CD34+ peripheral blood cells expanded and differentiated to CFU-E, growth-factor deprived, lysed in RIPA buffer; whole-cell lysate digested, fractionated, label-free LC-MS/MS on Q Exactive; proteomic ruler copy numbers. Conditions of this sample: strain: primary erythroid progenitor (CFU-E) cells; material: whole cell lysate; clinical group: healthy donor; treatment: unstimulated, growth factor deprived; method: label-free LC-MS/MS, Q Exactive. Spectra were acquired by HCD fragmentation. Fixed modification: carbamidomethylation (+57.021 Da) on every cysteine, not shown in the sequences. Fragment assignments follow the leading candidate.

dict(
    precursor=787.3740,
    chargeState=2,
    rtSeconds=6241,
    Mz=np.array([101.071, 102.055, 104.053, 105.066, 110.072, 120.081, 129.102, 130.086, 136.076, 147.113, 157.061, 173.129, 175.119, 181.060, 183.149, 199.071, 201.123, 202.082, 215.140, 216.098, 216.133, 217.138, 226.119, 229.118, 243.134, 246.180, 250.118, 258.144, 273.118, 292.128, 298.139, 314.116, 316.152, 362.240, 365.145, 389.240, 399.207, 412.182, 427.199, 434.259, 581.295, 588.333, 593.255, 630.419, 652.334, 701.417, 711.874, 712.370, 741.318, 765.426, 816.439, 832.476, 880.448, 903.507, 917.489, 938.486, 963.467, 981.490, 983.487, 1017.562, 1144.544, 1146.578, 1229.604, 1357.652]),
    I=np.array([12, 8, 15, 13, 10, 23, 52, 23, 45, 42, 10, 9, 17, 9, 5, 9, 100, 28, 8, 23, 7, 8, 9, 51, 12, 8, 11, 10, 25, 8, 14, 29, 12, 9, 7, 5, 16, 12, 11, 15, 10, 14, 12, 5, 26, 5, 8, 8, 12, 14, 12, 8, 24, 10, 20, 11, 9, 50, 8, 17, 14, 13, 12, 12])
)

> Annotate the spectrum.
147.11 is y1+, 246.18 is y2+, 434.26 is y4+, 581.30 is y5+, 652.33 is y6+, 765.43 is y7+, 880.45 is y8+, 981.49 is y9+, 1144.54 is y10+, 229.12 is b2+, 316.15 is b3+, 593.26 is b5+, 129.10 is y1-H2O+, 130.09 is y1-NH3+, 588.33 is y6-CH4SO+, 701.42 is y7-CH4SO+, 917.49 is y9-CH4SO+, 963.47 is y9-H2O+, 298.14 is b3-H2O+, 412.18 is b4-H2O+, 201.12 is a2+, 202.08 is SN internal, 365.15 is SNY internal, 104.05 is Imm-M, 136.08 is Imm-Y

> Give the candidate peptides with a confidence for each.
  DLSNYTDLAM[Oxidation]STVK (confidence 99%)